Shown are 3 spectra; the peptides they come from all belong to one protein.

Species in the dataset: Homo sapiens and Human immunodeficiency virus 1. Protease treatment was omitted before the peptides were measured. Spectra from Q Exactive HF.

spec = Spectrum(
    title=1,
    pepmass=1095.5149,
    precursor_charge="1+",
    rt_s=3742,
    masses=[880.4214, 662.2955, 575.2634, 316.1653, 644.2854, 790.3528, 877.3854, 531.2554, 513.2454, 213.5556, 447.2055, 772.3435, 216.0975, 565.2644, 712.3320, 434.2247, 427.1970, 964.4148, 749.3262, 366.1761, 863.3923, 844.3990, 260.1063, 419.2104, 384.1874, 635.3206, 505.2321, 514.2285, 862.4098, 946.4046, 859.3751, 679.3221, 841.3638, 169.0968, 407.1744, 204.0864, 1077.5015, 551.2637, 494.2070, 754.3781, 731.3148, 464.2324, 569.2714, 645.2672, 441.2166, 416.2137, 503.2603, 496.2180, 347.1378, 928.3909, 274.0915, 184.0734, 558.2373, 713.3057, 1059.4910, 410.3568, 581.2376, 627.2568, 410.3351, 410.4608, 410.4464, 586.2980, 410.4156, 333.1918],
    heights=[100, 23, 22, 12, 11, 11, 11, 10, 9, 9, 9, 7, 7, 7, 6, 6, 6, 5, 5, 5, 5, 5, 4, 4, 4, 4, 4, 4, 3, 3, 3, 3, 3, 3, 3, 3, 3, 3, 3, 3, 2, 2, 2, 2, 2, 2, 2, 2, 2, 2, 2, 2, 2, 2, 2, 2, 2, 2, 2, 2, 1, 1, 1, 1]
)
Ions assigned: 434.2247 -> y4+, 565.2644 -> y5+, 712.3320 -> y6+, 880.4214 -> y8+, 216.0975 -> b2+, 384.1874 -> b4+, 531.2554 -> b5+, 662.2955 -> b6+, 790.3528 -> b7+, 877.3854 -> b8+, 964.4148 -> b9+, 416.2137 -> y4-H2O+, 862.4098 -> y8-H2O+, 863.3923 -> y8-NH3+, 513.2454 -> b5-H2O+, 514.2285 -> b5-NH3+, 644.2854 -> b6-H2O+, 645.2672 -> b6-NH3+, 772.3435 -> b7-H2O+, 859.3751 -> b8-H2O+, 946.4046 -> b9-H2O+, 503.2603 -> a5+, 1077.5015 -> p-H2O+, 169.0968 -> int. PA, 260.1063 -> int. MQ, 316.1653 -> int. PAF, 347.1378 -> int. MQS, 407.1744 -> int. FMQ, 447.2055 -> int. PAFM, 494.2070 -> int. FMQS, 575.2634 -> int. PAFMQ
Assignment: SQPAFMQSSL
P(correct): 0.99

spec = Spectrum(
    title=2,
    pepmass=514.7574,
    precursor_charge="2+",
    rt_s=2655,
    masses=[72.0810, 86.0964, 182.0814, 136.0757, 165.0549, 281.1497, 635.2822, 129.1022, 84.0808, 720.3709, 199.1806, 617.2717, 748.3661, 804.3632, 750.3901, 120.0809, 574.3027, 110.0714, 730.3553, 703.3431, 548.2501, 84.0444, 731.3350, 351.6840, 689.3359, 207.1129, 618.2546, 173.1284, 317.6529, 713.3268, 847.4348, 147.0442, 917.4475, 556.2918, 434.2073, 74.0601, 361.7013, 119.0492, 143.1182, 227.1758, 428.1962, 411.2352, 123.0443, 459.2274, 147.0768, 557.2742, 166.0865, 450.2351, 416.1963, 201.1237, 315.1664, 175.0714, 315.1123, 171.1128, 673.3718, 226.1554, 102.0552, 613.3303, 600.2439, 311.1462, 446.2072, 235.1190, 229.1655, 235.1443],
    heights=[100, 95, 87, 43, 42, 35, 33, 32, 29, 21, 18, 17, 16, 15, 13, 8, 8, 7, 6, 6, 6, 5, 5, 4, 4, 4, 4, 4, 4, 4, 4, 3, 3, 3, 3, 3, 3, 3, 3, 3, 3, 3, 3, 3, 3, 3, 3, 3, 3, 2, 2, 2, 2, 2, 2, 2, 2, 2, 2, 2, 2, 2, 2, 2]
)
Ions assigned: 182.0814 -> y1+, 281.1497 -> y2+, 175.0714 -> b2+, 434.2073 -> b4+, 548.2501 -> b5+, 635.2822 -> b6+, 748.3661 -> b7+, 847.4348 -> b8+, 416.1963 -> b4-H2O+, 617.2717 -> b6-H2O+, 618.2546 -> b6-NH3+, 730.3553 -> b7-H2O+, 731.3350 -> b7-NH3+, 147.0768 -> a2+, 720.3709 -> a7+, 173.1284 -> int. SI-CO, 201.1237 -> int. SI, 315.1664 -> int. NSI, 446.2072 -> int. MNSI, 72.0810 -> imm. V, 84.0808 -> imm. K-NH3, 86.0964 -> imm. L/I, 136.0757 -> imm. Y
Assignment: SSKMNSIVY
P(correct): 0.99

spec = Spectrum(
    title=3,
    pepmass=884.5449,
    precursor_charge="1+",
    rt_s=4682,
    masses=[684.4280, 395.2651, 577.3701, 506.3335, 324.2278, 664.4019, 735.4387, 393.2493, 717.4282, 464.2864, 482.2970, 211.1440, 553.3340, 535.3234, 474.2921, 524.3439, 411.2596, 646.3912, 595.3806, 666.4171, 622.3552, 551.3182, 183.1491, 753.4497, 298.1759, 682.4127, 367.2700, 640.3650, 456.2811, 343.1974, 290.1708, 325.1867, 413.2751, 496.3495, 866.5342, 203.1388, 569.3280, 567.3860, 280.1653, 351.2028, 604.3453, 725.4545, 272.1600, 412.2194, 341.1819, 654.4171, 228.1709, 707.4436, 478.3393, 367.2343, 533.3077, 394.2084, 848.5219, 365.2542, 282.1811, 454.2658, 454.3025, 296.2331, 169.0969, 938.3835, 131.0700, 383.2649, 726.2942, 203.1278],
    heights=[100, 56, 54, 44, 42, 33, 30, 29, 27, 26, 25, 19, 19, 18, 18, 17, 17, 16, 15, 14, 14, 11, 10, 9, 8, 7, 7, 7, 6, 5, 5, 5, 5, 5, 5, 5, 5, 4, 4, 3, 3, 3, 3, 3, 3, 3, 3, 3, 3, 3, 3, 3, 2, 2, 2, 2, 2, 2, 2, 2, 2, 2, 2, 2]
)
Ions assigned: 203.1388 -> y2+, 290.1708 -> y3+, 474.2921 -> y5+, 684.4280 -> y7+, 298.1759 -> b3+, 411.2596 -> b4+, 524.3439 -> b5+, 595.3806 -> b6+, 682.4127 -> b7+, 753.4497 -> b8+, 272.1600 -> y3-H2O+, 343.1974 -> y4-H2O+, 456.2811 -> y5-H2O+, 666.4171 -> y7-H2O+, 393.2493 -> b4-H2O+, 506.3335 -> b5-H2O+, 577.3701 -> b6-H2O+, 664.4019 -> b7-H2O+, 735.4387 -> b8-H2O+, 383.2649 -> a4+, 496.3495 -> a5+, 567.3860 -> a6+, 654.4171 -> a7+, 725.4545 -> a8+, 866.5342 -> p-H2O+, 183.1491 -> int. IP-CO, 211.1440 -> int. IP, 324.2278 -> int. IPI, 395.2651 -> int. PILA, 482.2970 -> int. PILAS, 553.3340 -> int. PILASA
Assignment: SIPILASAL
P(correct): 0.99

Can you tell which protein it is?
Protein PRRC2C (PRRC2C, Q9Y520, Homo sapiens).